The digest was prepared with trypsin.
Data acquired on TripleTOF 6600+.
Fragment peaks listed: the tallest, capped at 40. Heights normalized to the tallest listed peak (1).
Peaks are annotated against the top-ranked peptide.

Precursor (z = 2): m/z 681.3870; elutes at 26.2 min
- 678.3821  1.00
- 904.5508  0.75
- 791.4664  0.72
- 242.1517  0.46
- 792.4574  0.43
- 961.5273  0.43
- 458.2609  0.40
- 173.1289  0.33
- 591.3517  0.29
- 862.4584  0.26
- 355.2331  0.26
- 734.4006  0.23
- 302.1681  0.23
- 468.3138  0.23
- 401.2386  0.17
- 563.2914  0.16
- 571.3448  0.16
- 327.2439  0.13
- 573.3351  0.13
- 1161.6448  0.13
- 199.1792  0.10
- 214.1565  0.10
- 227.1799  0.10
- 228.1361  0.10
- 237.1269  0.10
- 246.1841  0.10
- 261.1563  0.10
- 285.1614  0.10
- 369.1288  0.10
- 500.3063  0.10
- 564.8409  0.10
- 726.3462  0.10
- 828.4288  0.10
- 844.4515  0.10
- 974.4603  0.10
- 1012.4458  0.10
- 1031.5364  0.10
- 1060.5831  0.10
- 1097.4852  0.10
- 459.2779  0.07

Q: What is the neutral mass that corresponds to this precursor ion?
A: Applying (m/z − 1.00728) × 2 yields 1360.759 Da.

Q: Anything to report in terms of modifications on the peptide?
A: Negative.

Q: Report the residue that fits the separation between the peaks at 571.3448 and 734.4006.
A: With a residue mass of 163.0633, tyrosine (Y) matches the gap of 163.0558.

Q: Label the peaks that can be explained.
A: 246.1841 y2; 458.2609 y4; 571.3448 y5; 734.4006 y6; 862.4584 y7; 961.5273 y8; 1060.5831 y9; 1161.6448 y10; 302.1681 b3; 401.2386 b4; 500.3063 b5; 844.4515 y7-H2O; 173.1289 a2

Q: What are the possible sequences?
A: SITVVQYIPDVK [near certain, 99%]